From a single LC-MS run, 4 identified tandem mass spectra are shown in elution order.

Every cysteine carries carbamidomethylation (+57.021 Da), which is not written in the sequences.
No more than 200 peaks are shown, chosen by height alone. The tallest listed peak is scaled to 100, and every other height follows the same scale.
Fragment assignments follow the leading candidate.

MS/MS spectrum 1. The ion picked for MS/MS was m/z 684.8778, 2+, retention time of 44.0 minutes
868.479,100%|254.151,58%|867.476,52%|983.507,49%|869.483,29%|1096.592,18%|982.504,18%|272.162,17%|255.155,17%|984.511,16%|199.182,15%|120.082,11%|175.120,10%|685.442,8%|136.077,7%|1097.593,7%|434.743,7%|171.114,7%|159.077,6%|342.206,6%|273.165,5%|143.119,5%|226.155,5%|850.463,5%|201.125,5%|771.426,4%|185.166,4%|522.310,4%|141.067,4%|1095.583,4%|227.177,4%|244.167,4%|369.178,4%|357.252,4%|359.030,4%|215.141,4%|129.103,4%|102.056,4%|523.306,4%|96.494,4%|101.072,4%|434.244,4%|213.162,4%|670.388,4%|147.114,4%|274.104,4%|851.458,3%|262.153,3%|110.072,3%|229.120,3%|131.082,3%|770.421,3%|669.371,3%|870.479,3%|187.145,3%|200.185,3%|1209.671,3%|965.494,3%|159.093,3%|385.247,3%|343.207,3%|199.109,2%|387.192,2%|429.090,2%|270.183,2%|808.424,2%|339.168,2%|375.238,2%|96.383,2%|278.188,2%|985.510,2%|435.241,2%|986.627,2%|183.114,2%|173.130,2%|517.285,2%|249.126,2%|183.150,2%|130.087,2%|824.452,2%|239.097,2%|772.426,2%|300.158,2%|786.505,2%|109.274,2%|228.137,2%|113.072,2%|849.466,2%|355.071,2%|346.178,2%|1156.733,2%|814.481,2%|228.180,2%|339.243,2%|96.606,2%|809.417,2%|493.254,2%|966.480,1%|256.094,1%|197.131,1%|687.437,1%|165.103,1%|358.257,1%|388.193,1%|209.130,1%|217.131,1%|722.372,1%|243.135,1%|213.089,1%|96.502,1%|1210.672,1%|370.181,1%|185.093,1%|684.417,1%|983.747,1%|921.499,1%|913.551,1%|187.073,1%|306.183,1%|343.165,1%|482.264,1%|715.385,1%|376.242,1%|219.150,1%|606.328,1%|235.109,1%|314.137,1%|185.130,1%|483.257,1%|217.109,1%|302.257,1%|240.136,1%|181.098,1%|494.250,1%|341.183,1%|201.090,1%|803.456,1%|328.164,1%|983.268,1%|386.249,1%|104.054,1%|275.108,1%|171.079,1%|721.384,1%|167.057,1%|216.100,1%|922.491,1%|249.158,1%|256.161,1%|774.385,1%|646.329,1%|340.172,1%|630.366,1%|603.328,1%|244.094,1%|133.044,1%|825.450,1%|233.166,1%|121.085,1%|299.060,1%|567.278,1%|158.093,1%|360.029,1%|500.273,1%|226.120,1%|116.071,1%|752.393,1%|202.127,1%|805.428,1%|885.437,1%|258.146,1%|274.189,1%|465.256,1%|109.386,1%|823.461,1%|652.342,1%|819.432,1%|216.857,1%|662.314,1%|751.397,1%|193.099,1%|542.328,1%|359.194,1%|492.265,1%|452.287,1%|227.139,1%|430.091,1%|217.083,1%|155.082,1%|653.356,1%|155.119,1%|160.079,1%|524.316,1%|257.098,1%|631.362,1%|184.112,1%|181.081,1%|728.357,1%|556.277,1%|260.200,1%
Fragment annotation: y1 at 175.120 | y2 at 262.153 | y3 at 375.238 | y4 at 522.310 | y5 at 669.371 | y6 at 770.421 | y7 at 867.476 | y7^2+ at 434.244 | y8 at 982.504 | y9 at 1095.583 | b2 at 159.077 | b3 at 272.162 | b4 at 385.247 | b5 at 500.273 | y1-NH3 at 158.093 | y5-NH3 at 652.342 | y7-H2O at 849.466 | b2-H2O at 141.067 | b3-H2O at 254.151 | b5-H2O at 482.264 | a2 at 131.082 | a3 at 244.167 | a4 at 357.252 | int(DPT) at 314.137 | int(LID) at 342.206 | int(PTF) at 346.178 | int(PTFFL) at 606.328 | F immonium at 120.082 | F immonium isotope at 121.085 | b2 isotope at 160.079 | b3-H2O isotope at 255.155 | b3 isotope at 273.165 | int(LID) isotope at 343.207 | a4 isotope at 358.257 | y3 isotope at 376.242 | b4 isotope at 386.249 | y7^2+ isotope at 434.743 | y7^2+ 2nd isotope at 435.241 | y6 isotope at 771.426 | y6 2nd isotope at 772.426 | y7-H2O isotope at 850.463 | y7 isotope at 868.479 | y7 2nd isotope at 869.483 | y7 3rd isotope at 870.479 | y8 isotope at 983.507 | y8 2nd isotope at 984.511 | y8 3rd isotope at 985.510 | y9 isotope at 1096.592 | y9 2nd isotope at 1097.593
Plausible peptides:
- GTLIDPTFFLSR isolated at M+2, 0.99
Monoisotopic mass: 1365.7293 Da
Source protein: Cytochrome P450 family 2 subfamily A member 13 (LOC100146413, A0A3Q2HJW9)
Observed mass: 1367.741 Da (M+2 peak)

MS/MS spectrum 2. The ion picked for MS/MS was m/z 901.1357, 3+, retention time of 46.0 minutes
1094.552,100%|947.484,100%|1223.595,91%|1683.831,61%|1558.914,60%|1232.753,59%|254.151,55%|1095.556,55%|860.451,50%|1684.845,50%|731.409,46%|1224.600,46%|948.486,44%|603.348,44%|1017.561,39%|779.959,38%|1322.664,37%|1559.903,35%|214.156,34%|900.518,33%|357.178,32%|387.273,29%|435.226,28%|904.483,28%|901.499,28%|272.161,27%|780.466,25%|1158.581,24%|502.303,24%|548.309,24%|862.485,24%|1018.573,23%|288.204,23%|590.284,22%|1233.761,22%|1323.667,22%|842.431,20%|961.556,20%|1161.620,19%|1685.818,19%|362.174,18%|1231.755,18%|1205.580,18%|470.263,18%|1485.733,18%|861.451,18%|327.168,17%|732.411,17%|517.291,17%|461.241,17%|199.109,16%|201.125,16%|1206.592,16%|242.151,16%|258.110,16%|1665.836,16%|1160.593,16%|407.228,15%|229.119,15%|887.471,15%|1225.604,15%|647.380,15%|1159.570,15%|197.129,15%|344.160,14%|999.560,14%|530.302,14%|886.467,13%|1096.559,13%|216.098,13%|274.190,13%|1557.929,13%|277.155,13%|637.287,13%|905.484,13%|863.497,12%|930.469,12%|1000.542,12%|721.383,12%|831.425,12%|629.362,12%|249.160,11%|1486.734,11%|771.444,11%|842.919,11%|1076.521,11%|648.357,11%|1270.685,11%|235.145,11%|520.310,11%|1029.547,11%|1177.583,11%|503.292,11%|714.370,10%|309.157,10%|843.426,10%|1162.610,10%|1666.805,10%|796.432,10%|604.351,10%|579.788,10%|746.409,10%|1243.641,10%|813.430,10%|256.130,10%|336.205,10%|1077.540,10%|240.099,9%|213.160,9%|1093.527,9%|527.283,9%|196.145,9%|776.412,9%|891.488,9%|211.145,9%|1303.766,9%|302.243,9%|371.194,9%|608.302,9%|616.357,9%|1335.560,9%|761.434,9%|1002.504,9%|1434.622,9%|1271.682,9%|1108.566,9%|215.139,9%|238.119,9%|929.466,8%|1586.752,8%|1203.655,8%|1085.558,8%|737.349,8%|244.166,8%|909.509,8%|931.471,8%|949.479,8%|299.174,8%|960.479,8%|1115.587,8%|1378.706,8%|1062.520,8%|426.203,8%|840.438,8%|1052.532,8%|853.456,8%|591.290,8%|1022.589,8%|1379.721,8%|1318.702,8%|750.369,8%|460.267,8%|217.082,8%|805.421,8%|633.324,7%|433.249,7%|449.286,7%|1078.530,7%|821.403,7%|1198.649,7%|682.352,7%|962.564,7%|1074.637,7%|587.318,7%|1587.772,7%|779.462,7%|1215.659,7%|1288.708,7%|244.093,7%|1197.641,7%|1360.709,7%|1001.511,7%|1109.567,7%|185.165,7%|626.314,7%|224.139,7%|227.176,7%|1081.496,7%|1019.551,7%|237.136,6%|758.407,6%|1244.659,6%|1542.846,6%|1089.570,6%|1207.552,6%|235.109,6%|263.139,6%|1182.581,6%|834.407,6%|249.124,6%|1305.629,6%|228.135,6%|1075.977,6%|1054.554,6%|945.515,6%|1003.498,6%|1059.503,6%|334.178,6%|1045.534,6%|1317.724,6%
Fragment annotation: y2 at 288.204 | y3 at 387.273 | y4 at 502.303 | y5 at 603.348 | y6 at 731.409 | y7 at 860.451 | y8 at 947.484 | y9 at 1094.552 | y10 at 1223.595 | y11 at 1322.664 | y12 at 1485.733 | y14 at 1683.831 | b3 at 272.161 | b4 at 435.226 | b5 at 548.309 | b6 at 647.380 | b8 at 904.483 | b9 at 1017.561 | b11 at 1215.659 | y8-H2O at 929.466 | y10-H2O at 1205.580 | y11-NH3 at 1305.629 | y14-H2O at 1665.836 | y14-NH3 at 1666.805 | b3-H2O at 254.151 | b5-H2O at 530.302 | b6-H2O at 629.362 | b7-H2O at 758.407 | b8-H2O at 886.467 | b9-H2O at 999.560 | b9-NH3 at 1000.542 | b11-NH3 at 1198.649 | b12-H2O at 1360.709 | a3 at 244.166 | a4 at 407.228 | int(IV-CO) at 185.165 | int(TL-H2O) at 197.129 | int(PT) at 199.109 | int(VE-CO) at 201.125 | int(IP) at 211.145 | int(IV) at 213.160 | int(QI-CO) at 214.156 | int(TL) at 215.139 | int(SE) at 217.082 | int(VE) at 229.119 | int(FS) at 235.109 | int(YV-CO) at 235.145 | int(EQ-H2O) at 240.099 | int(QI) at 242.151 | int(LY-CO) at 249.160 | int(EQ) at 258.110 | int(YV) at 263.139 | int(LY) at 277.155 | int(PTY-H2O) at 344.160 | int(VEQ) at 357.178 | int(PTY) at 362.174 | int(EQI) at 371.194 | int(PTYV) at 461.241 | int(IVEQ) at 470.263 | int(PTYVE) at 590.284 | int(PTYVEF) at 737.349 | int(PTYVE) isotope at 591.290 | y5 isotope at 604.351 | y6 isotope at 732.411 | y7 isotope at 861.451 | b8-H2O isotope at 887.471 | b8 isotope at 905.484 | y8-H2O isotope at 930.469 | y8-H2O 2nd isotope at 931.471 | y8 isotope at 948.486 | b9 isotope at 1018.573 | y9 isotope at 1095.556 | y9 2nd isotope at 1096.559 | y10-H2O isotope at 1206.592 | y10 isotope at 1224.600 | y10 2nd isotope at 1225.604 | y11 isotope at 1323.667 | y12 isotope at 1486.734 | y14 isotope at 1684.845
Plausible peptides:
- GTLYIVEQIPTYVEFSEQTDVLR isolated at M+1, 0.99
Monoisotopic mass: 2699.3694 Da
Source protein: Phospholipase B-like (PLBD1, A0A9L0S1D6)
Observed mass: 2700.385 Da (M+1 peak)

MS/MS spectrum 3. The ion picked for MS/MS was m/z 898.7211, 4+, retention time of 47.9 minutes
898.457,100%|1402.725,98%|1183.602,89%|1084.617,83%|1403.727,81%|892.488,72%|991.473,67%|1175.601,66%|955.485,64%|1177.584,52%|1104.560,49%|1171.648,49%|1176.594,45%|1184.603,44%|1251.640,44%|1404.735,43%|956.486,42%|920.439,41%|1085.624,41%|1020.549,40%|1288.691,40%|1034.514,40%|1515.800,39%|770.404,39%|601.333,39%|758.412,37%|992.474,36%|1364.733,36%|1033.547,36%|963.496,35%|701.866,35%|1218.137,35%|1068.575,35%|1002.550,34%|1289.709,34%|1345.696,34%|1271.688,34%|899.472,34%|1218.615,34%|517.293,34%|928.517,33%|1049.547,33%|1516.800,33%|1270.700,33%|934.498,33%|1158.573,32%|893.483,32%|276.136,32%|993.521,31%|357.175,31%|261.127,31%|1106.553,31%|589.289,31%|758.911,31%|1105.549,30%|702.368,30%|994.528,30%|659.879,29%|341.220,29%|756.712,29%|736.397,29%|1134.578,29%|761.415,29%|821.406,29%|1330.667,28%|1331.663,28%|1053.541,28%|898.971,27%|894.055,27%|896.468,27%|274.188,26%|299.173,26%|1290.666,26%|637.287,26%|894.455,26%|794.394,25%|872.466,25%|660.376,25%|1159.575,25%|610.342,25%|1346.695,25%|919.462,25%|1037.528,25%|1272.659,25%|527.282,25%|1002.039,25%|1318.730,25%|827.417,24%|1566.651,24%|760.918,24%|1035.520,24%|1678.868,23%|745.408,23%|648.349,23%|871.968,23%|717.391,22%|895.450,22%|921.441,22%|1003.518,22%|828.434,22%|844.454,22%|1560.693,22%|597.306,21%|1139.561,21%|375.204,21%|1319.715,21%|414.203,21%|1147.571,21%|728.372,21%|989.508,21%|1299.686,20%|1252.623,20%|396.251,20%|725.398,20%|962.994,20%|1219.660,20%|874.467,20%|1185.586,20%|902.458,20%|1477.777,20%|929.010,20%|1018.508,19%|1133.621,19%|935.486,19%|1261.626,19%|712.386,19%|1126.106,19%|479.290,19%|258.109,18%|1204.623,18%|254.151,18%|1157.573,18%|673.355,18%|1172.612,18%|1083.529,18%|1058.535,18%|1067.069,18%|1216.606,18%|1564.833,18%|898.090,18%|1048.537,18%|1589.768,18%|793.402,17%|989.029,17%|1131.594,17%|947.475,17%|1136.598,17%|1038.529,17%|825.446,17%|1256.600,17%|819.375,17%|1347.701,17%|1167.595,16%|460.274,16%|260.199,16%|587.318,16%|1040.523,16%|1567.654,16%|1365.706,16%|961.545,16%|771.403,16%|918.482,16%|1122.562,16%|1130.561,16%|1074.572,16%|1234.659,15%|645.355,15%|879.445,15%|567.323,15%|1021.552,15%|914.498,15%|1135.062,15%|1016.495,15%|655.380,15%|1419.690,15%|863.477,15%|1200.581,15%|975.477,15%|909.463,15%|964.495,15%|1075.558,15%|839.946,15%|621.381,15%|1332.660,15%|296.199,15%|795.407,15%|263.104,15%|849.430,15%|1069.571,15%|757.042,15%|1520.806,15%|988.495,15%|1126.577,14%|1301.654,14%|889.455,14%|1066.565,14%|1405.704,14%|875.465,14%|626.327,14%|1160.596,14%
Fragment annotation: y2 at 260.199 | y7 at 920.439 | y8 at 991.473 | y9 at 1104.560 | y10 at 1175.601 | y11 at 1288.691 | y12 at 1345.696 | y12^2+ at 673.355 | y13 at 1402.725 | y13^2+ at 701.866 | y14 at 1515.800 | y14^2+ at 758.412 | y16^2+ at 871.968 | y17^2+ at 928.517 | y18^2+ at 1002.039 | y19^2+ at 1066.565 | y22^2+ at 1261.626 | b6 at 655.380 | b7 at 770.404 | b8 at 827.417 | b9 at 955.485 | b10 at 1068.575 | b11 at 1183.602 | b12 at 1330.667 | b14^2+ at 794.394 | y10-H2O at 1157.573 | y10-NH3 at 1158.573 | y18-NH3^2+ at 993.521 | y22-H2O^2+ at 1252.623 | b5-NH3 at 567.323 | b23-H2O^2+ at 1234.659 | int(LNA) at 299.173 | int(LNL) at 341.220 | int(FLN) at 375.204 | int(DLNA) at 414.203 | y13^2+ isotope at 702.368 | y14^2+ isotope at 758.911 | b7 isotope at 771.403 | y16^2+ isotope at 872.466 | y7 isotope at 921.441 | b9 isotope at 956.486 | y8 isotope at 992.474 | y19^2+ isotope at 1067.069 | b10 isotope at 1069.571 | y10-NH3 isotope at 1159.575 | b11 isotope at 1184.603 | b12 isotope at 1331.663 | b12 2nd isotope at 1332.660 | y12 isotope at 1346.695 | y12 2nd isotope at 1347.701 | y13 isotope at 1403.727 | y13 2nd isotope at 1404.735 | y14 isotope at 1516.800
Plausible peptides:
- KLDLNADGQLDFQEFLNLIGGLAIACHESFLK isolated at M+2, 0.98
Monoisotopic mass: 3588.8287 Da
Source protein: Protein S100 (S100A11, F7BND9)
Observed mass: 3590.855 Da (M+2 peak)

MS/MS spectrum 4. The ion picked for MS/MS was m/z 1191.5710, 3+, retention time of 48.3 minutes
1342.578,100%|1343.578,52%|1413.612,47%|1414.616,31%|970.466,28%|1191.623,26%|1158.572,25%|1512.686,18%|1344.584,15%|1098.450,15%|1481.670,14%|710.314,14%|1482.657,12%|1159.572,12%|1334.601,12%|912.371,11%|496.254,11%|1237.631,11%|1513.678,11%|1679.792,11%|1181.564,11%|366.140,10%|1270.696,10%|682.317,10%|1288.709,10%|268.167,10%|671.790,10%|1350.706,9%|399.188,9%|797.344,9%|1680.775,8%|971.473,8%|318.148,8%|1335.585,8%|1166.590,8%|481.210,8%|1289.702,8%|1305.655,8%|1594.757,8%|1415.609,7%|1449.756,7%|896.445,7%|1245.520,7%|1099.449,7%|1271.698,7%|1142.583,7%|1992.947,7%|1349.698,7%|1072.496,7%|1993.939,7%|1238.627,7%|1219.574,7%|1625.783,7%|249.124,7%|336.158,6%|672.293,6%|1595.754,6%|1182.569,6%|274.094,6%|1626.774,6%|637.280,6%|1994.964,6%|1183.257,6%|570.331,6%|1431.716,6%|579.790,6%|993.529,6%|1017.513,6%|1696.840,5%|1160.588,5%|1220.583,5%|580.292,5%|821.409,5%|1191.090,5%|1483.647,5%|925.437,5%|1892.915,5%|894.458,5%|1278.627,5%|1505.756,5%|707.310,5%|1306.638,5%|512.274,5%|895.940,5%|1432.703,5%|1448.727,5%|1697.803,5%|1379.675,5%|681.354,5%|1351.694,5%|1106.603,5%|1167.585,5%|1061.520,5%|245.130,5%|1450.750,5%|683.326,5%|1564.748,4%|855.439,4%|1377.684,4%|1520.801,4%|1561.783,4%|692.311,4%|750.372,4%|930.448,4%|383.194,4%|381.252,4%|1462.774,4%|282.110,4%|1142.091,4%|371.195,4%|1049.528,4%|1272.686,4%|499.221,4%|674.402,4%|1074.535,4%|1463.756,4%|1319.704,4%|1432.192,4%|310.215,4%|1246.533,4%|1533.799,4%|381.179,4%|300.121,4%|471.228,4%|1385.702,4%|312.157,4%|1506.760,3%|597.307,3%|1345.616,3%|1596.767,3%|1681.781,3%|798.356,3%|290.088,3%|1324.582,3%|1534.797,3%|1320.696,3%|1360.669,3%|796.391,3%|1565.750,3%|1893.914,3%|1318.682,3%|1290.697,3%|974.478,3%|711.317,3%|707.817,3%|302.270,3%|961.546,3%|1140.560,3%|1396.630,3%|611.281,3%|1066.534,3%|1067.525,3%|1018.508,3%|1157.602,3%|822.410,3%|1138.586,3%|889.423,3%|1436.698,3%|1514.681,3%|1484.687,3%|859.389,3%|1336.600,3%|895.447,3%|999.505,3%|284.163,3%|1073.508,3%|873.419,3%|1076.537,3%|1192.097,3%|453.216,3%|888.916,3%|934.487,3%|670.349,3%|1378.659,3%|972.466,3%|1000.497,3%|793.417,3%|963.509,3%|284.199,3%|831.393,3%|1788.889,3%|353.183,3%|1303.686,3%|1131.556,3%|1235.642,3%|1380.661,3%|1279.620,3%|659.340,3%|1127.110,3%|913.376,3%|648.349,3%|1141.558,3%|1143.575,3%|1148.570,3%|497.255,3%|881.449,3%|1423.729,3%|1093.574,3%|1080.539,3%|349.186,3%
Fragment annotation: y3 at 349.186 | y4 at 496.254 | y5 at 611.281 | y6 at 682.317 | y7 at 797.344 | y8 at 912.371 | y9 at 1098.450 | y10 at 1245.520 | y11 at 1342.578 | y11^2+ at 671.790 | y12 at 1413.612 | y12^2+ at 707.310 | y13 at 1512.686 | y14 at 1625.783 | y17 at 1892.915 | y27^2+ at 1431.716 | b2 at 249.124 | b3 at 336.158 | b4 at 499.221 | b6 at 710.314 | b9 at 1017.513 | b10 at 1074.535 | b11 at 1131.556 | b12 at 1278.627 | b13 at 1379.675 | b14 at 1436.698 | b15 at 1564.748 | b16 at 1679.792 | y2-NH3 at 245.130 | y11-H2O at 1324.582 | b3-H2O at 318.148 | b4-H2O at 481.210 | b6-H2O at 692.311 | b9-H2O at 999.505 | b9-NH3 at 1000.497 | a4 at 471.228 | int(PLG) at 268.167 | int(VAL) at 284.199 | int(DPV) at 312.157 | int(PVAL) at 381.252 | int(DPVA) at 383.194 | y4 isotope at 497.255 | y11^2+ isotope at 672.293 | y6 isotope at 683.326 | y12^2+ isotope at 707.817 | b6 isotope at 711.317 | y8 isotope at 913.376 | b9 isotope at 1018.508 | y9 isotope at 1099.449 | y10 isotope at 1246.533 | b12 isotope at 1279.620 | y11 isotope at 1343.578 | y11 2nd isotope at 1344.584 | y12 isotope at 1414.616 | y12 2nd isotope at 1415.609 | y13 isotope at 1513.678 | y13 2nd isotope at 1514.681 | b15 isotope at 1565.750 | y14 isotope at 1626.774 | y17 isotope at 1893.914
Plausible peptides:
- TFSYPNPPLGGFTGQDPVALVAPFWDDADFSSR isolated at M+1, 0.98
Monoisotopic mass: 3570.6732 Da
Observed mass: 3571.691 Da (M+1 peak)

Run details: Species of origin: Equus caballus. Protease used: trypsin. Instrument: Q Exactive HF; fragmentation: HCD.